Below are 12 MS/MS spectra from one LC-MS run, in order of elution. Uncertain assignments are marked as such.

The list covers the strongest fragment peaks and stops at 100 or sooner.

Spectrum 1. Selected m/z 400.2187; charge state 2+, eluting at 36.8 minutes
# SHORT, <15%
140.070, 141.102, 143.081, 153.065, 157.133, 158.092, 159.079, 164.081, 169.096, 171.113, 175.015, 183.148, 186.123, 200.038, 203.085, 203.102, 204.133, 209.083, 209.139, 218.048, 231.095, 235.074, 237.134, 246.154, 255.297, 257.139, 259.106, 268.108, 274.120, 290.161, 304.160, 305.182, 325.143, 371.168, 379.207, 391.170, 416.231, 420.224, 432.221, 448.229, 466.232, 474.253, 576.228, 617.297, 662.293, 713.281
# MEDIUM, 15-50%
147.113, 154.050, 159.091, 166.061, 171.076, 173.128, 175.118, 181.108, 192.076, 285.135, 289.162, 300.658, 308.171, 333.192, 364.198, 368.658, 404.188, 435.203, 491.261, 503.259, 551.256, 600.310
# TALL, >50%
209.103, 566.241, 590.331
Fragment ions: 147.11 -> y1, 159.09 -> immonium W, 181.11 -> a2, 209.10 -> b2, 290.16 -> b3-H2O, 308.17 -> b3, 333.19 -> y2, 364.20 -> y6^2+, 379.21 -> b4, 420.22 -> y3, 448.23 -> b5-H2O, 491.26 -> y4, 590.33 -> y5
Likeliest peptide: AHVASWK selected as M+1, 99%
PTMs: none; Theoretical neutral mass: 797.4184 Da

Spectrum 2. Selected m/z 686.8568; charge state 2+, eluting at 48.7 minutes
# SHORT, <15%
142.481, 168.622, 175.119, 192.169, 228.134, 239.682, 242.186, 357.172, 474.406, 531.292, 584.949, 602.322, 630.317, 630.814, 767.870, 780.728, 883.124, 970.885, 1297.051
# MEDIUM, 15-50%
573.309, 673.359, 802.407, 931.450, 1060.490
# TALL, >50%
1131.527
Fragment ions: no assignments
Likeliest peptide: unassigned

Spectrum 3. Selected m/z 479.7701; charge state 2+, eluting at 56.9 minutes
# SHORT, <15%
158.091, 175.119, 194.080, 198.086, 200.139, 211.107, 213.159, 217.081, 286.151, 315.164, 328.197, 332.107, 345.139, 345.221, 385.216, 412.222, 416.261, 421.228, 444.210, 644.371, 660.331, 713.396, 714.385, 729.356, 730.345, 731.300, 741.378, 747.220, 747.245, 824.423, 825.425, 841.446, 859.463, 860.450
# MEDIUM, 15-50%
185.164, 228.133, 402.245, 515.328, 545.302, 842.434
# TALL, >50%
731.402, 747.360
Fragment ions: no assignments
Likeliest peptide: no reliable match

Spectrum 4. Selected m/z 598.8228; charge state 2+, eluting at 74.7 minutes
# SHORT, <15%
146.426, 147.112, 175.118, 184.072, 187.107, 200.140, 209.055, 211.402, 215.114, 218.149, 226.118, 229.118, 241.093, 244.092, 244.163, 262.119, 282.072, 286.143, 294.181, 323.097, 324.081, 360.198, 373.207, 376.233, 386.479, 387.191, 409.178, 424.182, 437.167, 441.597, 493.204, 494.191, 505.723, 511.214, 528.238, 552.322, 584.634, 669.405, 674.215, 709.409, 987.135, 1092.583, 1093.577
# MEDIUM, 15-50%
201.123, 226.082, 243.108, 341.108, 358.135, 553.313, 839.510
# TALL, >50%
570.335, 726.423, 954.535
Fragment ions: 175.12 -> y1, 201.12 -> internal DI-CO, 215.11 -> a2, 226.08 -> b2-NH3, 229.12 -> internal DI, 243.11 -> b2, 244.09 -> internal QD, 341.11 -> b3-NH3, 358.14 -> b3, 360.20 -> y3, 511.21 -> b5-NH3, 528.24 -> b5, 553.31 -> y5-NH3, 570.34 -> y5, 669.41 -> y6, 726.42 -> y7, 839.51 -> y8, 954.54 -> y9
Likeliest peptide: NQDIGVPLGQR, 99%
PTMs: none; Theoretical neutral mass: 1195.6309 Da; Peptide ends: one end was not made by the enzyme

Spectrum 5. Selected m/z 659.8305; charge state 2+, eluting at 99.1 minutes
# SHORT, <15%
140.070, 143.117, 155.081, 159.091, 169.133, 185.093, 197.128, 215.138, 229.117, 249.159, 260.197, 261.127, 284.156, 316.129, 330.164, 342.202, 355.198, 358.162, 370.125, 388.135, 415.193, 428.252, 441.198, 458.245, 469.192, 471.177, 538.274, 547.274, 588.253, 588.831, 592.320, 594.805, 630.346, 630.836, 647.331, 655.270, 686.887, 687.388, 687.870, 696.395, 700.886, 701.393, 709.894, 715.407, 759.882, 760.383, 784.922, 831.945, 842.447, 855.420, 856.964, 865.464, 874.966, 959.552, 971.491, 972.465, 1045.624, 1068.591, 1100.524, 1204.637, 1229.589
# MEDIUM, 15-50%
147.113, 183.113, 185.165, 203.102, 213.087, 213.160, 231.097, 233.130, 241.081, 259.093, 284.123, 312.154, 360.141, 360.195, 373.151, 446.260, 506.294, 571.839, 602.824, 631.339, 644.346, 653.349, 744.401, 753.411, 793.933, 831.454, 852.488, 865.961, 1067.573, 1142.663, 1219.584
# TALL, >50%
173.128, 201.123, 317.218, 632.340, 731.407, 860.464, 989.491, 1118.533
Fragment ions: 147.11 -> y1, 159.09 -> immonium W, 173.13 -> a2, 183.11 -> b2-H2O, 201.12 -> b2, 203.10 -> internal TE-CO, 213.09 -> internal TE-H2O, 229.12 -> internal EV, 231.10 -> internal TE, 241.08 -> internal EE-H2O, 259.09 -> internal EE, 260.20 -> y2, 312.15 -> b3-H2O, 316.13 -> internal WE, 317.22 -> y3, 330.16 -> b3, 358.16 -> internal EEV, 360.14 -> internal TEE, 370.13 -> internal EEE-H2O, 373.15 -> internal WEG, 388.14 -> internal EEE, 428.25 -> y4-H2O, 441.20 -> b4-H2O, 446.26 -> y4, 588.25 -> b5, 632.34 -> y5, 731.41 -> y6, 842.45 -> y7-H2O, 971.49 -> y8-H2O, 972.47 -> y8-NH3, 989.49 -> y8, 1100.52 -> y9-H2O, 1118.53 -> y9, 1219.58 -> y10
Likeliest peptide: VTEEEVWEGIK, 99%
PTMs: none; Theoretical neutral mass: 1317.6452 Da; From protein: [methylamine--corrinoid protein] Co-methyltransferase (MMALV_11300, M9SIE1); Peptide ends: one end was not made by the enzyme

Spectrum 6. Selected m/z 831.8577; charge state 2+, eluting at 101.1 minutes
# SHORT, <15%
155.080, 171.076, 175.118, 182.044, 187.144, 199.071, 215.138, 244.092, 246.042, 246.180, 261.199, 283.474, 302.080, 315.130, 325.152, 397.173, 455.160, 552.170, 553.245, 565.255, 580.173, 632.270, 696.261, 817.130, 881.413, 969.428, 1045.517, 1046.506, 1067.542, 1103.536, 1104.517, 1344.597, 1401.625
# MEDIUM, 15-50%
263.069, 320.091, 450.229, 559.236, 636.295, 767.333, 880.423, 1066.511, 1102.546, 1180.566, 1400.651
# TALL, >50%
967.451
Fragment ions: 175.12 -> y1, 199.07 -> b2-CH4SO, 263.07 -> b2, 302.08 -> b3-H2O, 320.09 -> b3, 450.23 -> y4, 565.26 -> y5, 580.17 -> b5-NH3, 632.27 -> b6-CH4SO, 636.30 -> y6, 696.26 -> b6, 767.33 -> y7, 880.42 -> y8, 967.45 -> y9, 1066.51 -> y10, 1180.57 -> y11, 1400.65 -> y13
Likeliest peptide: DM(+15.99)GYNVSLMADSTSR, 99%
PTMs: oxidation on M2; Theoretical neutral mass: 1661.7025 Da; From protein: A-type ATP synthase subunit A (atpA, R9T7U9)

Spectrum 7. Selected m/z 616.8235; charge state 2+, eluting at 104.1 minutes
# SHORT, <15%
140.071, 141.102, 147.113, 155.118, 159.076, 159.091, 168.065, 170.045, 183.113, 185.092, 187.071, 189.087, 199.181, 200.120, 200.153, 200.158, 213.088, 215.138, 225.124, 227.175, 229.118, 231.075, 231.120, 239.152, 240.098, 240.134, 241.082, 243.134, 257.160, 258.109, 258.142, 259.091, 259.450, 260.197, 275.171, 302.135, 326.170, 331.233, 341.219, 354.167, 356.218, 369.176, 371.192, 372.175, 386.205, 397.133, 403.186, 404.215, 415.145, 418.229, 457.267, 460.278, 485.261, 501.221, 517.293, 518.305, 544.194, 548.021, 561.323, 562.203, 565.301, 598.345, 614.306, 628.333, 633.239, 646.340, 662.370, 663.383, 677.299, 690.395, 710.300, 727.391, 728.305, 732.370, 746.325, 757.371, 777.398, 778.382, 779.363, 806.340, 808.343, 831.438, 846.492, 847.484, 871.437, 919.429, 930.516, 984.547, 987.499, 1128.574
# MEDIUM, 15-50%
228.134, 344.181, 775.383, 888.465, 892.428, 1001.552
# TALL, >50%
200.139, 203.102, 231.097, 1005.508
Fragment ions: 147.11 -> y1, 203.10 -> a2, 213.09 -> b2-H2O, 231.10 -> b2, 257.16 -> y2-H2O, 258.14 -> y2-NH3, 275.17 -> y2, 326.17 -> b3-H2O, 344.18 -> b3, 354.17 -> internal LEE-H2O, 356.22 -> internal ELL, 371.19 -> internal LEQ, 372.18 -> internal LEE, 386.21 -> y3-H2O, 404.22 -> y3, 457.27 -> b4, 485.26 -> internal ELLE, 501.22 -> internal EELE, 517.29 -> y4, 628.33 -> y5-H2O, 646.34 -> y5, 757.37 -> y6-H2O, 775.38 -> y6, 871.44 -> y7-NH3, 888.47 -> y7, 1001.55 -> y8
Likeliest peptide: TELLEELEQK selected as M+1, 99%
PTMs: none; Theoretical neutral mass: 1230.6343 Da; From protein: Putative phosphoserine phosphatase (MMINT_10960, R9T618)

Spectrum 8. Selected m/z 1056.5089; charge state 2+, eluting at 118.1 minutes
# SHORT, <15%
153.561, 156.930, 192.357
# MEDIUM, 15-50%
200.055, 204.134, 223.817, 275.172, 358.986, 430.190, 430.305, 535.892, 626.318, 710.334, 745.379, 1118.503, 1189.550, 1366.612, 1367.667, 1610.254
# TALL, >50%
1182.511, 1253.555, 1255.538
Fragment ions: 204.13 -> y2, 275.17 -> y3, 745.38 -> b7, 1182.51 -> y12, 1189.55 -> y13-CH4SO, 1253.56 -> y13, 1366.61 -> y14
Likeliest peptide: TTLSDNLIAGAGM(+15.99)MSEDLAGK selected as M+1, 50%; else TTLSDNLIAGAGMM(+15.99)SEDLAGK selected as M+1, 40%
Same sequence; the site is what is uncertain.
From protein: Elongation factor 2 (fusA, A0A1N5VJN9)

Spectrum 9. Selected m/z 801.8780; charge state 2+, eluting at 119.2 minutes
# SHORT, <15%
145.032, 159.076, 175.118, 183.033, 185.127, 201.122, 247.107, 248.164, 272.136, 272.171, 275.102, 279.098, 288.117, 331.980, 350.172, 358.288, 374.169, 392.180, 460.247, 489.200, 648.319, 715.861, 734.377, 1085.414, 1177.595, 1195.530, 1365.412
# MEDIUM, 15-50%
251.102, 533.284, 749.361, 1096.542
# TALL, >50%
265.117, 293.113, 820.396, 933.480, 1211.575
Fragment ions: 175.12 -> y1, 185.13 -> internal IA, 251.10 -> internal DY-CO, 265.12 -> a2, 272.14 -> y2-NH3, 275.10 -> b2-H2O, 279.10 -> internal DY, 293.11 -> b2, 374.17 -> b3-H2O, 392.18 -> b3, 489.20 -> b4-H2O, 648.32 -> y5, 749.36 -> y6, 820.40 -> y7, 933.48 -> y8, 1096.54 -> y9, 1211.58 -> y10
Likeliest peptide: EYVDYIATD(+14.02)VMNR, 75%

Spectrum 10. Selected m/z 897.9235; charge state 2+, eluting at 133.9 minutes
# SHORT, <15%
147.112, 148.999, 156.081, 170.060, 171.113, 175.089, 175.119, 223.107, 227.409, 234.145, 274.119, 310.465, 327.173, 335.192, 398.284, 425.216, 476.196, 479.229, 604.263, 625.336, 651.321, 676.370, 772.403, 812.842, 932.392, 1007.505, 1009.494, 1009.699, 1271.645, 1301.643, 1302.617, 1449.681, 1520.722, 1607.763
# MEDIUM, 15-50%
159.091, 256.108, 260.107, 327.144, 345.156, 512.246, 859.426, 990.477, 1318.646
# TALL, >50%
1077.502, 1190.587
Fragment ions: 159.09 -> immonium W, 175.12 -> y1, 256.11 -> b2-H2O, 260.11 -> internal MQ, 274.12 -> b2, 327.14 -> b3-H2O, 345.16 -> b3, 476.20 -> b4, 479.23 -> y4-NH3, 990.48 -> y8, 1077.50 -> y9, 1190.59 -> y10, 1318.65 -> y11, 1449.68 -> y12, 1520.72 -> y13, 1607.76 -> y14
Likeliest peptide: WSAMQISM(+15.99)SFISAYR selected as M+1, 99%
PTMs: oxidation on M8; Theoretical neutral mass: 1792.8277 Da

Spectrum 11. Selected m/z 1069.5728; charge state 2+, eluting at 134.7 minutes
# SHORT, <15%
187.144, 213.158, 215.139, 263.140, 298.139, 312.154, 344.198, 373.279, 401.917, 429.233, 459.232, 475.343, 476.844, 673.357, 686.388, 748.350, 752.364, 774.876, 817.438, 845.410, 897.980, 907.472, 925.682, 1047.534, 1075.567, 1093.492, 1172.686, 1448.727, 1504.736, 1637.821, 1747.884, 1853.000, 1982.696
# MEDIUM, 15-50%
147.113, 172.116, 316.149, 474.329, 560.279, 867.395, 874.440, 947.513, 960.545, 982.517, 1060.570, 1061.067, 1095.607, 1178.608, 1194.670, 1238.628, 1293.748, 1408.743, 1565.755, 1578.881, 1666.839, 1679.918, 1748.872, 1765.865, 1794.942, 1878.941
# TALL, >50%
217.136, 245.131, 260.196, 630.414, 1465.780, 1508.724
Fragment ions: 147.11 -> y1, 187.14 -> internal IT-CO, 213.16 -> internal LV, 215.14 -> internal IT, 217.14 -> a2, 245.13 -> b2, 260.20 -> y2, 298.14 -> internal DSL-H2O, 316.15 -> internal DSL, 344.20 -> b3, 373.28 -> y3, 459.23 -> b4, 474.33 -> y4, 630.41 -> y6, 897.98 -> y17^2+, 947.51 -> y18^2+, 982.52 -> y9, 1060.57 -> prec-H2O^2+, 1061.07 -> prec-NH3^2+, 1095.61 -> y10, 1194.67 -> y11, 1508.72 -> b14, 1565.76 -> b15, 1679.92 -> y16, 1765.87 -> b17, 1794.94 -> y17, 1878.94 -> b18
Likeliest peptide: MLVDSLGDIVITNDGVTILK with a sodium ion in place of a proton (+21.982 Da) (unlocalised), 90%

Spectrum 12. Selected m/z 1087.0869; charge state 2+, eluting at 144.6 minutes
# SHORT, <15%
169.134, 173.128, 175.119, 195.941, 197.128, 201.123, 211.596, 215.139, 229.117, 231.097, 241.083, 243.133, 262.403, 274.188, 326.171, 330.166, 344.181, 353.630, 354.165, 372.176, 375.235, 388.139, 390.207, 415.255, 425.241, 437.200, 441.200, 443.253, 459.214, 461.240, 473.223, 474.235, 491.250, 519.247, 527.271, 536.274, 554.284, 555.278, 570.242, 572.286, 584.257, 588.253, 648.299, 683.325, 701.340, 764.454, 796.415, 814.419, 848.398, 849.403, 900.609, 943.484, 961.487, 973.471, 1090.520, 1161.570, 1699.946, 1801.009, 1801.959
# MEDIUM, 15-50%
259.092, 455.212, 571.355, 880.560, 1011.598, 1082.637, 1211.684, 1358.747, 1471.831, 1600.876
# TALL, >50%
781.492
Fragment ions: 169.13 -> internal VP-CO, 173.13 -> internal TV-CO, 175.12 -> y1, 197.13 -> internal VP, 201.12 -> internal TV, 215.14 -> internal IT, 229.12 -> internal VE, 231.10 -> a2, 241.08 -> b2-H2O, 243.13 -> internal EI, 259.09 -> b2, 274.19 -> y2, 330.17 -> internal TVE, 344.18 -> a3, 354.17 -> b3-H2O, 372.18 -> b3, 375.24 -> y3, 443.25 -> internal EITV, 455.21 -> b4-H2O, 461.24 -> internal LFEA, 473.22 -> b4, 519.25 -> internal ELFE, 554.28 -> b5-H2O, 571.36 -> y5, 683.33 -> b6-H2O, 701.34 -> b6, 781.49 -> y7, 796.42 -> b7-H2O, 814.42 -> b7, 880.56 -> y8, 943.48 -> b8-H2O, 961.49 -> b8, 1011.60 -> y9, 1082.64 -> y10, 1090.52 -> b9, 1161.57 -> b10, 1211.68 -> y11, 1358.75 -> y12, 1471.83 -> y13, 1600.88 -> y14, 1699.95 -> y15
Likeliest peptide: EEITVELFEAMVPIPVTVR selected as M+1, 99%
PTMs: none; Theoretical neutral mass: 2171.1548 Da

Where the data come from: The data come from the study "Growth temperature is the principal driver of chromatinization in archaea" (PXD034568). Sample details: organism: Methanomassiliicoccus luminyensis; strain: DSM 25720; material: cells; extract: whole cell extract; time: 10 days growth. The protease used was trypsin. Tandem mass spectra were obtained on Q Exactive by means of HCD fragmentation.